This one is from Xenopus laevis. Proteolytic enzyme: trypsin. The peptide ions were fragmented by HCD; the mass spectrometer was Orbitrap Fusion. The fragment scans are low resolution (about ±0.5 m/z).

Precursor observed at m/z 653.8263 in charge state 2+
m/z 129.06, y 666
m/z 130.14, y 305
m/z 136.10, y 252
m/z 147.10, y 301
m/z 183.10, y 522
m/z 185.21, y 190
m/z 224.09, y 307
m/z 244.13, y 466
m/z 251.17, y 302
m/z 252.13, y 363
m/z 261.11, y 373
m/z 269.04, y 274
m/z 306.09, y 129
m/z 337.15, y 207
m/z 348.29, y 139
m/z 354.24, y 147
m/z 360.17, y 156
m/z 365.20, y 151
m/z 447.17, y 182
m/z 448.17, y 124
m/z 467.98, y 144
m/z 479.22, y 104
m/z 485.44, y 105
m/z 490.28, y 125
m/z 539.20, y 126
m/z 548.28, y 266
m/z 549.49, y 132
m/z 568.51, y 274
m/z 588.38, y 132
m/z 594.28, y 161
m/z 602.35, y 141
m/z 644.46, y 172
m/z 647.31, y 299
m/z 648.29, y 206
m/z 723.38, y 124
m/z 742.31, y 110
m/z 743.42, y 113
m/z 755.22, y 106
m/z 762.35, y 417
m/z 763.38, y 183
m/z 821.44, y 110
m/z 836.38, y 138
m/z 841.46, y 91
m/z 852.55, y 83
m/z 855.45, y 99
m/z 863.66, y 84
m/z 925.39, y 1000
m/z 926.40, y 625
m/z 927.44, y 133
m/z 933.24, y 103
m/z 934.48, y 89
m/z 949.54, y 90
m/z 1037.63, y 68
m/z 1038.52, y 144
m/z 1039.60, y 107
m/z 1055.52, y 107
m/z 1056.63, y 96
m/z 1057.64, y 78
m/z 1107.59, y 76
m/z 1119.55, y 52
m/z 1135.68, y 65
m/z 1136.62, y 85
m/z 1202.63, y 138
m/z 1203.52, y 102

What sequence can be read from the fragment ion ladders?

The precursor has m/z 653.8263 and charge 2+, which gives a neutral mass of 1305.638 Da.

y-ion ladder, read starting at the C-terminus, from H2O plus a proton (19.018):
y1 147.10: +128.08 = K/Q
y2 261.11: +114.01 = N
y3 447.17: +186.06 = W
y4 548.28: +101.11 = T
y5 647.31: +99.03 = V
y6 762.35: +115.04 = D
y7 925.39: +163.04 = Y
y8 1038.52: +113.13 = L/I
y9 1135.68: +97.16 = P
Delta (MH+ - last y): 170.97 = possibly G + N

That gives {170.97}PLYDVTWN(K/Q); these steps do not settle the rest. Leu and Ile weigh the same, so both are written L.

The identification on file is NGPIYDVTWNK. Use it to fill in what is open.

170.97 = NG (calculated 171.064)
Its calculated mass is 1305.635 Da, and the precursor gives 1305.638.

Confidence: very strong
Peak assignments: 147.10 [y1]; 261.11 [y2]; 447.17 [y3]; 548.28 [y4]; 647.31 [y5]; 762.35 [y6]; 925.39 [y7]; 1038.52 [y8]; 1135.68 [y9]; 568.51 [y9^2]; 269.04 [b3]; 129.06 [y1-18]; 244.13 [y2-17]; 251.17 [b3-18]; 252.13 [b3-17]; 365.20 [b4-17]; 742.31 [b7-17]; 354.24 [a4]; 136.10 [immonium Y]; 763.38 [y6 M+1]; 926.40 [y7 M+1]; 1039.60 [y8 M+1]